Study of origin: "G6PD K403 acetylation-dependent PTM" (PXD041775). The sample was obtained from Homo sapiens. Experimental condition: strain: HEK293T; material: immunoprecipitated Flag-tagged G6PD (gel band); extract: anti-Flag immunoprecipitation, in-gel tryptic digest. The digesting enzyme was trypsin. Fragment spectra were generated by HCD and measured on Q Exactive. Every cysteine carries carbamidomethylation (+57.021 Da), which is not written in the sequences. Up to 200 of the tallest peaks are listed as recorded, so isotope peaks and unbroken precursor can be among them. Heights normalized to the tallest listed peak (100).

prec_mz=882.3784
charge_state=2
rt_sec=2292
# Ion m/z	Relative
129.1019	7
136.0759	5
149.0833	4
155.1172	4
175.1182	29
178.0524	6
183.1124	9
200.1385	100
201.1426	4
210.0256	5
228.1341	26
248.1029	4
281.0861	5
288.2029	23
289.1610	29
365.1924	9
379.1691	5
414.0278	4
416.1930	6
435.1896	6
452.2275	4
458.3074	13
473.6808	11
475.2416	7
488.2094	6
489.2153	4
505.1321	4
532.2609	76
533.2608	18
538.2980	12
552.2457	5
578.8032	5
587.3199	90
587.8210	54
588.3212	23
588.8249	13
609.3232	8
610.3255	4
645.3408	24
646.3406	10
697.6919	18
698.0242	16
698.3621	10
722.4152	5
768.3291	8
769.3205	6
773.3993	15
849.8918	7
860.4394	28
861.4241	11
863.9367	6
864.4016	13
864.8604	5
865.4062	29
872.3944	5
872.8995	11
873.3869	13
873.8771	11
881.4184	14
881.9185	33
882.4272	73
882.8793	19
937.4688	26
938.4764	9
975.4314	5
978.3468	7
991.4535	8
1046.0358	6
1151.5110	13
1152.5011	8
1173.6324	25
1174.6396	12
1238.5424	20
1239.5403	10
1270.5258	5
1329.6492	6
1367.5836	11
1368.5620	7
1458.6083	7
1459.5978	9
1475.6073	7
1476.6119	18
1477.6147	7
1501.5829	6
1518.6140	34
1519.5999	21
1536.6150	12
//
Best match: NIHESCM(diox)SQIGWNR
Confidence: very low
Competing matches: -
Fragment annotation:
175.12,y1
200.14,a2
201.14,a2 iso1
228.13,b2
289.16,y2
365.19,b3
475.24,y3
532.26,y4
533.26,y4 iso1
645.34,y5
646.34,y5 iso1
773.40,y6
860.44,y7
873.39,p-18^2
873.88,p-17^2
1270.53,y10
1475.61,b12
1518.61,y12-18
1536.62,y12